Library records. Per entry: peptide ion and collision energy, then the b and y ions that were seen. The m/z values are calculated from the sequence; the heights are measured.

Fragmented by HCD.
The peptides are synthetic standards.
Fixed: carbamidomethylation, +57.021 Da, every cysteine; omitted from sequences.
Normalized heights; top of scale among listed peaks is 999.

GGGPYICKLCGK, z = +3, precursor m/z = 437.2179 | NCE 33
115.050 586 b2
147.113 263 y1
172.072 163 b3
204.134 248 y2
239.128 20 y4²⁺
269.124 21 b4
303.176 49 y5²⁺
364.165 576 y3
383.191 489 y6²⁺
439.733 559 y7²⁺
477.249 527 y4
521.265 888 y8²⁺
569.791 548 y9²⁺
598.302 225 y10²⁺
605.344 358 y5
626.812 27 y11²⁺
765.375 999 y6
878.459 409 y7
1041.522 212 y8

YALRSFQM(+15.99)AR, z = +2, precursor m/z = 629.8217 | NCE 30
175.119 999 y1
235.108 478 b2
246.156 110 y2
504.293 102 b4
507.247 111 b8²⁺
755.350 330 y6
866.452 248 b7
1013.487 119 b8
1084.524 125 b9

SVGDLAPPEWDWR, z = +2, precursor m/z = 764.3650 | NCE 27
175.119 8 y1
187.108 63 b2
244.129 12 b3
359.156 88 b4
361.198 109 y2
444.704 6 y6²⁺
472.240 51 b5
476.225 11 y3
493.230 265 y7²⁺
528.749 7 y8²⁺
543.277 110 b6
640.330 7 b7
662.305 25 y4
791.347 8 y5
866.425 2 b9
888.400 64 y6
985.453 999 y7
1052.505 3 b10
1056.490 195 y8
1167.532 3 b11
1169.574 41 y9
1284.601 9 y10
1341.622 56 y11

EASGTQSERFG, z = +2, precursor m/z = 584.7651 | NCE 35
201.087 178 b2
223.108 92 y2
288.119 24 b3
345.140 18 b4
362.175 85 y6²⁺
379.209 251 y3
412.698 8 y7²⁺
446.188 8 b5
508.251 230 y4
520.244 16 y10²⁺
595.283 999 y5
723.342 600 y6
824.390 286 y7
881.411 414 y8
946.422 12 b9
968.443 496 y9
1039.480 41 y10

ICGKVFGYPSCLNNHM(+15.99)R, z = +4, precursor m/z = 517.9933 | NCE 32
175.119 177 y1
230.110 28 y3²⁺
274.122 133 b2
287.132 29 y4²⁺
322.154 128 y2
382.171 258 y9³⁺
400.695 27 y6²⁺
459.213 76 y3
463.234 33 b8²⁺
480.711 110 y7²⁺
524.227 159 y8²⁺
558.307 48 b5
572.753 999 y9²⁺
573.256 662 y4
652.627 436 y16³⁺
654.285 58 y10²⁺
682.795 134 y11²⁺
687.299 169 y5
705.375 58 b6
756.330 168 y12²⁺
762.397 90 b7
800.383 107 y6
805.864 87 y13²⁺
898.422 23 y15²⁺
925.460 72 b8
960.414 46 y7
1047.446 32 y8
1144.499 98 y9

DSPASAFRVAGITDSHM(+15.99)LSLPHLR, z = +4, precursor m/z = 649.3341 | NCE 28
175.119 88 y1
203.066 224 b2
261.661 29 y4²⁺
288.203 66 y2
300.119 17 b3
371.156 43 b4
425.262 12 y3
458.188 18 b5
466.235 19 b9²⁺
474.910 15 y12³⁺
491.779 53 y8²⁺
501.754 11 b10²⁺
522.315 273 y4
560.308 42 y9²⁺
603.824 315 y10²⁺
635.399 47 y5
637.330 24 b13²⁺
661.338 48 y11²⁺
689.370 109 y18³⁺
711.862 111 y12²⁺
713.049 189 y19³⁺
722.431 144 y6
742.060 676 y20³⁺
765.739 554 y21³⁺
768.404 43 y13²⁺
796.914 101 y14²⁺
798.090 999 y22³⁺
807.406 24 b23³⁺
827.101 44 y23³⁺
832.433 49 y15²⁺
835.515 111 y7
881.967 38 y16²⁺
982.550 75 y8
1059.522 15 b11

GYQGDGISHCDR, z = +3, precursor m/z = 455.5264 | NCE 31
175.119 457 y1
221.092 162 b2
290.146 78 y2
294.121 233 y4²⁺
337.637 477 y5²⁺
422.690 450 y7²⁺
450.177 452 y3
480.204 181 y8²⁺
508.714 374 y9²⁺
587.235 368 y4
674.267 999 y5
844.373 184 y7
959.400 98 y8

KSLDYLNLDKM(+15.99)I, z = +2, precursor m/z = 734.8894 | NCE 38
132.102 57 y1
216.134 334 b2
279.137 999 y2
329.218 372 b3
407.232 486 y3
444.245 658 b4
474.263 37 b8²⁺
522.259 229 y4
607.309 404 b5
635.343 79 y5
669.342 42 b11²⁺
720.393 417 b6
749.386 100 y6
834.436 229 b7
862.470 48 y7
947.520 154 b8
1025.534 30 y8
1062.547 337 b9
1140.561 24 y9
1190.642 129 b10

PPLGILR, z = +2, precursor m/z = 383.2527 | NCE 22
175.119 36 y1
195.113 35 b2
286.200 17 y5²⁺
288.203 10 y2
308.197 20 b3
334.726 999 y6²⁺
365.218 4 b4
401.287 9 y3
458.309 165 y4
478.302 15 b5
571.393 176 y5
591.386 27 b6
668.445 672 y6